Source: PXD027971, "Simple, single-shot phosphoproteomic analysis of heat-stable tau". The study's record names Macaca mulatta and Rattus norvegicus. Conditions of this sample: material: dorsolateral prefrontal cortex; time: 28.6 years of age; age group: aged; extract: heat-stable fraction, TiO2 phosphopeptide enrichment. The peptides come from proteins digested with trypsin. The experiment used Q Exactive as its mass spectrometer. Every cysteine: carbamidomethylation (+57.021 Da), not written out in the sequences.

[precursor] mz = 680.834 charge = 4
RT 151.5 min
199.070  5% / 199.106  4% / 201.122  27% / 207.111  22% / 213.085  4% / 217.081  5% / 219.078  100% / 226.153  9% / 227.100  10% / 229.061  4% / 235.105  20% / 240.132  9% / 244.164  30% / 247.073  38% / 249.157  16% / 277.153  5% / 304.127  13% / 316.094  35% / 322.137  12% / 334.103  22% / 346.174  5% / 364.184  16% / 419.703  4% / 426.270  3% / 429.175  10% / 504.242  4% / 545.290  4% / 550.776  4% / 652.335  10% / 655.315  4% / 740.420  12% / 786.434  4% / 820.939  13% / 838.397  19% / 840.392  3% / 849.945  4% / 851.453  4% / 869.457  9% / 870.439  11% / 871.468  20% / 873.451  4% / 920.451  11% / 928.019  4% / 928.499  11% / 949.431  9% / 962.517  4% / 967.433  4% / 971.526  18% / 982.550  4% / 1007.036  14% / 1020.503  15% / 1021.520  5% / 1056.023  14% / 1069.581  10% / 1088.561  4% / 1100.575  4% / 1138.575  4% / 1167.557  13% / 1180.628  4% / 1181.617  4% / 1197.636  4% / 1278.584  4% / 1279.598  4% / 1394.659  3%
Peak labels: 244.164 = y2 +PK; 652.335 = y5 +KLS[Phospho]; 838.397 = y7 +GE; 419.703 = y7(2+); 967.433 = y8 +E; 1167.557 = y10 +SL; 1394.659 = y12 +VQ; 920.451 = y16(2+); 1020.503 = y18(2+) +SL; 1056.023 = y19(2+) +A; 247.073 = b2 +DM; 334.103 = b3 +S; 226.153 = y2-H2O; 426.270 = y4-H3PO4; 740.420 = y7-H3PO4; 869.457 = y8-H3PO4; 949.431 = y8-H2O; 982.550 = y9-H3PO4; 1069.581 = y10-H3PO4; 1197.636 = y11-H3PO4; 1278.584 = y11-NH3; 820.939 = y15-H3PO4(2+); 871.468 = y16-H3PO4(2+); 971.526 = y18-H3PO4(2+); 1007.036 = y19-H3PO4(2+); 1088.561 = y20-H3PO4(2+); 229.061 = b2-H2O; 316.094 = b3-H2O; 429.175 = b4-H2O; 219.078 = a2; 199.070 = SE-H2O internal; 201.122 = SL internal; 207.111 = YA-CO internal; 217.081 = SE internal; 235.105 = YA internal; 249.157 = LY-CO internal; 277.153 = LY internal; 304.127 = YAS-H2O internal; 322.137 = YAS internal; 346.174 = SLY-H2O internal; 364.184 = SLY internal; 1279.598 = y11-NH3 isotope
Top candidate: DMSLYASLTSEKVQSLEGEKLS[Phospho]PK
P(correct): 99%
Other contenders: none found
Monoisotopic mass: 2719.3027 Da; Share of listed intensity explained: 85%; Bond coverage: 11 of 23; Stretches of unproven order: D1-M2, L4-Y5, S7-L8, T9-K12, V13-Q14, S15-L16, G18-E19, K20-S22, P23-K24